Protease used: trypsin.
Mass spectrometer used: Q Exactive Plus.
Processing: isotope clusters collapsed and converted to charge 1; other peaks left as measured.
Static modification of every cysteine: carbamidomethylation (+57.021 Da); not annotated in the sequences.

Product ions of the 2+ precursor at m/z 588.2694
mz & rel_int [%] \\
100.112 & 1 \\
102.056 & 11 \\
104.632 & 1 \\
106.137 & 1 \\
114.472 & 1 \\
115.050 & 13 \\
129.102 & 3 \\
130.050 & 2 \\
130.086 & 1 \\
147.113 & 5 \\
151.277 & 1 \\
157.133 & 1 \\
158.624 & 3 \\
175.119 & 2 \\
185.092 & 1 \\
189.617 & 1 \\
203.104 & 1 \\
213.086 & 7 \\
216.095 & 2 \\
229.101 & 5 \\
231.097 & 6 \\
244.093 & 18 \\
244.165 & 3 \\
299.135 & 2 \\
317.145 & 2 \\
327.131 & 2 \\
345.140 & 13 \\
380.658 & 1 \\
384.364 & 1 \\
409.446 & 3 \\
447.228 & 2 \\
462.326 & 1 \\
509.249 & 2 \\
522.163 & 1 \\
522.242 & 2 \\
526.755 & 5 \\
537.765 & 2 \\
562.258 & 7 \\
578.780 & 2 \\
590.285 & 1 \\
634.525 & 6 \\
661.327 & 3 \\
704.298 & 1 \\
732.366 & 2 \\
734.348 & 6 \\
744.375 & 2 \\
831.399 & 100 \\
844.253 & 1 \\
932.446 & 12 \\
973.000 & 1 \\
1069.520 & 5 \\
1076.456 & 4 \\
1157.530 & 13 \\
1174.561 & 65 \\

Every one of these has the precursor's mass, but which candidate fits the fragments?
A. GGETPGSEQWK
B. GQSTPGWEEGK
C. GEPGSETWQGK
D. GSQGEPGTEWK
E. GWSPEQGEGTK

Best fit: A

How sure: secure
What each peak is: 102.06 -> Imm-E, 115.05 -> b2, 129.10 -> y1-H2O, 130.09 -> y1-NH3, 147.11 -> y1, 203.10 -> int ET-CO, 213.09 -> int ET-H2O, 216.10 -> a3, 231.10 -> int ET, 244.09 -> b3, 317.15 -> a4, 327.13 -> b4-H2O, 345.14 -> b4, 522.24 -> y9-H2O²⁺, 734.35 -> y6, 831.40 -> y7, 932.45 -> y8